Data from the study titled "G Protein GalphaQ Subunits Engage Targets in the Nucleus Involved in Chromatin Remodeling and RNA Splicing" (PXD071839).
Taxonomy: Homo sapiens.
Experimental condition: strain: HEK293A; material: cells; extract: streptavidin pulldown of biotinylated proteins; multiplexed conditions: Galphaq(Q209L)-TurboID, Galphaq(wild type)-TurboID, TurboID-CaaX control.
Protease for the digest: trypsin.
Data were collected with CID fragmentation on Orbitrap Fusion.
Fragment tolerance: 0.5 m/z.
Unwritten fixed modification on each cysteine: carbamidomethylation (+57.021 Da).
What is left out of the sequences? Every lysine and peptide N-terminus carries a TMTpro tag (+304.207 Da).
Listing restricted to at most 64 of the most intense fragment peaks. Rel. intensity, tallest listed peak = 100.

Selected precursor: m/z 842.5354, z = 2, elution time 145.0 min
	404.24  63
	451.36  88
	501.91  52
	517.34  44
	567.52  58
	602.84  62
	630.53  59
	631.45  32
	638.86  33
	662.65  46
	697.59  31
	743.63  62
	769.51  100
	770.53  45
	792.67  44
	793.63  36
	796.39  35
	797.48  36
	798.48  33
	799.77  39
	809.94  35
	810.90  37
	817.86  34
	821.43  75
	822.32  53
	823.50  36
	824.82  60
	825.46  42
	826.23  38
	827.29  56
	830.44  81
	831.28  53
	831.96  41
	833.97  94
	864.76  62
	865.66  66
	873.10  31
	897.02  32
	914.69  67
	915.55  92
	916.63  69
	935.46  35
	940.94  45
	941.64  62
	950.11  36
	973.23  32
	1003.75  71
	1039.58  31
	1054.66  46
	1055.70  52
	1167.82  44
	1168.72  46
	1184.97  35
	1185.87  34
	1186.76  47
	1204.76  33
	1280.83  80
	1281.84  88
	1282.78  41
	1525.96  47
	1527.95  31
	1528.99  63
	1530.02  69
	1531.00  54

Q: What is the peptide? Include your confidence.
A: VLLLGDVATLPLR, 0.99

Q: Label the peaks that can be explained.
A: 769.51 (y7+); 941.64 (y9+); 1054.66 (y10+); 1167.82 (y11+); 1280.83 (y12+); 404.24 (b1+); 517.34 (b2+); 630.53 (b3+); 743.63 (b4+); 915.55 (b6+); 1186.76 (b9+); 833.97 (precursor-H2O++); 631.45 (b3+ isotope); 770.53 (y7+ isotope); 916.63 (b6+ isotope)

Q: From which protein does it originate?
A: Copper-transporting ATPase 2 (ATP7B, P35670), residues 1042 to 1054.

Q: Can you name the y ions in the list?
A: y7, y9, y10, y11 and y12.

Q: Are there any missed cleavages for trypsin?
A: The peptide contains none.

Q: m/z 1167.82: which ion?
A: The peak at m/z 1167.82 is y11+: the last 11 residues (LLGDVATLPLR), charge 1+.